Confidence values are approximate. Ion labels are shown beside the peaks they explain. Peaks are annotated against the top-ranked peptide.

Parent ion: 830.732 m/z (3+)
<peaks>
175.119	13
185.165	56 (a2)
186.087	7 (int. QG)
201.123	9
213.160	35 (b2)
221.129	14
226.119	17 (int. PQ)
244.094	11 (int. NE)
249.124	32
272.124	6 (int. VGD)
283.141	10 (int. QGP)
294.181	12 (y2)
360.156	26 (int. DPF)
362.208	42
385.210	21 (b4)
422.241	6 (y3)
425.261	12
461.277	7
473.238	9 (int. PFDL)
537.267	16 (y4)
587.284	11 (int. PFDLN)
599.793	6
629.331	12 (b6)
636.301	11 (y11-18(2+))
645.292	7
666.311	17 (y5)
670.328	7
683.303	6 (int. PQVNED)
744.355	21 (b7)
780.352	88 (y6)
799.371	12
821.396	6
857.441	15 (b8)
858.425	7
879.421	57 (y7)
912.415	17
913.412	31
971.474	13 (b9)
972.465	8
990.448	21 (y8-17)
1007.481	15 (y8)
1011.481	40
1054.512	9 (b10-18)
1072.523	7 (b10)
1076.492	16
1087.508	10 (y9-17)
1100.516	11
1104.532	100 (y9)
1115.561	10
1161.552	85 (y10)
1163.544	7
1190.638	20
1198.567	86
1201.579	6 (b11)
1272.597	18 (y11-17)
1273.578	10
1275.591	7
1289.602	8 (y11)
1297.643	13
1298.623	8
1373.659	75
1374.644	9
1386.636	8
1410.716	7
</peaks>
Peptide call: IVGDPFDLNTEQGPQVNEDQFK (0.99)
Chemical formula: C109H164N28O39 | Calculated mass: 2489.1710 Da | Bonds covered: 17 of 21 | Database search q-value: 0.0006 | Taxon: Danio rerio

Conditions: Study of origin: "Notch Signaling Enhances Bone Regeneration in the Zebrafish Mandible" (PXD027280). The specimen is from Danio rerio. Sample conditions: material: regenerating mandible tissue. Enzyme used for proteolysis: trypsin. Spectra were acquired on Q Exactive HF. These are deconvoluted peaks, so an ion of higher charge, the precursor included, can appear at its 1+ m/z.